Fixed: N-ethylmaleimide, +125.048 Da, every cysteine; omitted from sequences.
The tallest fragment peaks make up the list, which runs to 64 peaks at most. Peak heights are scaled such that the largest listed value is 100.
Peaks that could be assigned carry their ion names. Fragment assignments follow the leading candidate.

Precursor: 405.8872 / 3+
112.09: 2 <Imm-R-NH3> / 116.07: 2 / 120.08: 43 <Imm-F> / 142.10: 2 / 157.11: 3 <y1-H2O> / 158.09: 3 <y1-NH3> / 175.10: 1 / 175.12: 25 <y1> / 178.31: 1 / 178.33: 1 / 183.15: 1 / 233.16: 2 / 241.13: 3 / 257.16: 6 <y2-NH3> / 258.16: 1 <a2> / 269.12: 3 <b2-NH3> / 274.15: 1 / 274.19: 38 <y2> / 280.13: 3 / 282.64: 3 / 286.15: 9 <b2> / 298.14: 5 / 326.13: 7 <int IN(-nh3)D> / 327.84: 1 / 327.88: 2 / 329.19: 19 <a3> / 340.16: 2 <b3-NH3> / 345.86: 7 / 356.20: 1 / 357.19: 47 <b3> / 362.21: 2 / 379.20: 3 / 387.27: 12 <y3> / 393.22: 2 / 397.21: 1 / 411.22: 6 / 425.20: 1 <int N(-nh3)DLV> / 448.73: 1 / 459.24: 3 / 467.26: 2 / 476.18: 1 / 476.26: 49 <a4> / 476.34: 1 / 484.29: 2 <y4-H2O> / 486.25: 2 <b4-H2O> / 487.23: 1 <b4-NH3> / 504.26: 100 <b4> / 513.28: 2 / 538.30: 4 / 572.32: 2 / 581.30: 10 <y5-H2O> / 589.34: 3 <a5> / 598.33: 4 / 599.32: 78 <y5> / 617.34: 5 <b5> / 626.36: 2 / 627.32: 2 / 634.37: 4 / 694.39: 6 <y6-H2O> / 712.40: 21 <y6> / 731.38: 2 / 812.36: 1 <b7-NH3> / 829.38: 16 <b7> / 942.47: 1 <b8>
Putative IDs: {"REAFIN(-nh3)DLVR": "55%", "none of these": "45%"}
Neutral mass: 1214.640 Da

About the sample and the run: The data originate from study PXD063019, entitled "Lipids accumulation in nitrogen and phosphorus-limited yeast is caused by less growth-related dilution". Species in the dataset: Yarrowia lipolytica and Rhodotorula toruloides. Sample conditions: strain: IFO0880; material: cells; method: label-free data-dependent acquisition, Orbitrap Fusion Lumos. The peptides come from proteins digested with trypsin. Fragmentation technique: HCD.